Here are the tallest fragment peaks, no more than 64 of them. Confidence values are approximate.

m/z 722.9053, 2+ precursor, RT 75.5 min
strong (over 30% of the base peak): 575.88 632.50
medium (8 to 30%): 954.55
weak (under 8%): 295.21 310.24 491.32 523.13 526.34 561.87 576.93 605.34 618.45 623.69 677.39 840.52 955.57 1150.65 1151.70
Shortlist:
1. (tmtpro)-SATIYNPVIY [90%]
Mods: a TMTpro tag on the N-terminus
Chemical formula: C62[13C]7H106N12[15N]2O19
Backbone bonds with an ion: 4 of 9
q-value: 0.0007
Specificity: one end was not made by the enzyme
Ion assignments: 295.21 (y_2 +IY) | 491.32 (y_4 +PV) | 677.39 (b_4) | 840.52 (b_5 +Y) | 954.55 (b_6 +N) | 1150.65 (b_8 +PV) | 955.57 (b_6 iso1) | 1151.70 (b_8 iso1)

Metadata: In terms of species, the sample is from Homo sapiens. The sample: material: retina (macular punch inferior to fovea); mixed in multiplex: post-mortem interval 12 h and 18 h, 7 donors; fraction: high pH fraction 24% acetonitrile. The proteins underwent trypsin digestion. The peptide ions were fragmented by CID; the mass spectrometer was Orbitrap Eclipse. Fragments were measured at unit resolution, so match them within 0.5 m/z.